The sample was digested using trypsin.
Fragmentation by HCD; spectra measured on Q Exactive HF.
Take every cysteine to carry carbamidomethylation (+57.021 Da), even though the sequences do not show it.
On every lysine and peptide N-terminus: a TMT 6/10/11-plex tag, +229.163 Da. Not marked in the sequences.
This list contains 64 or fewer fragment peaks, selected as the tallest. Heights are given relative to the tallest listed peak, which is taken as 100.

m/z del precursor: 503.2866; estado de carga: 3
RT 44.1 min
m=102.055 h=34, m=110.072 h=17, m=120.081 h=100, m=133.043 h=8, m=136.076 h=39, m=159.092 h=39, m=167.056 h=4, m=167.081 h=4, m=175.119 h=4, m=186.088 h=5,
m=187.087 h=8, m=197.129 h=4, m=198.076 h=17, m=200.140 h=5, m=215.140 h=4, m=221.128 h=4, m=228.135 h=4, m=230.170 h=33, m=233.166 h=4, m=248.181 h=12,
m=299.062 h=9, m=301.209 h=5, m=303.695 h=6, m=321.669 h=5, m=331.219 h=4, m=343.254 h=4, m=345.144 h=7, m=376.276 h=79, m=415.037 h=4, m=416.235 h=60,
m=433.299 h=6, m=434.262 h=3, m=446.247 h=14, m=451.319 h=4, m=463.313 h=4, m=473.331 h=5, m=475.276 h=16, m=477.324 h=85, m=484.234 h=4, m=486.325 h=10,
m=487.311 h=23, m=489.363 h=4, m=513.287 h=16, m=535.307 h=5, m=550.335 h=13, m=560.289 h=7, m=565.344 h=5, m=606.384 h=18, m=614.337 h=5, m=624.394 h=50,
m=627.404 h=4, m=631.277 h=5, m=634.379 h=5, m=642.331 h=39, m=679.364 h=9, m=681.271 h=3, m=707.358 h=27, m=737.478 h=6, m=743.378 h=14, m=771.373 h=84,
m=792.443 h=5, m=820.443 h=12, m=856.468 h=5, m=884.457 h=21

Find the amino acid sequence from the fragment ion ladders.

Given a precursor m/z of 503.2866 and a charge of 3+, the neutral mass equals 1506.838 Da.

y series (read from the C-terminus; start 19.018, water plus a proton):
y1 376.276: +357.258 = K(+229.16)
y2 477.324: +101.048 = T
y3 624.394: +147.070 = F
y4 737.478: +113.084 = L/I
Last y ion to MH+: 770.37 = a gap of unknown composition

b series read N-terminus first; origin at a proton (1.007):
b1 301.209: +300.202 = A with the terminal +229.16
b2 416.235: +115.026 = D
b3 513.287: +97.052 = P
b4 642.331: +129.044 = E
b5 771.373: +129.042 = E
b6 884.457: +113.084 = L/I
Last b ion to whole peptide (MH+, less water): 605.38 = a gap of unknown composition

The peptide matched here is ADPEELFTK; its mass is calculated as 1506.834 Da. The steps do not tell L from I, so the letters chosen there are not shown by the ladders.

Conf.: confident
Peak identities:
102.055	imm E
120.081	imm F
230.170	tag ion
301.209	b_1
303.695	y_3-H2O++
376.276	y_1
416.235	b_2
477.324	y_2
513.287	b_3
606.384	y_3-H2O
614.337	a_4
624.394	y_3
642.331	b_4
737.478	y_4
743.378	a_5
771.373	b_5
856.468	a_6
884.457	b_6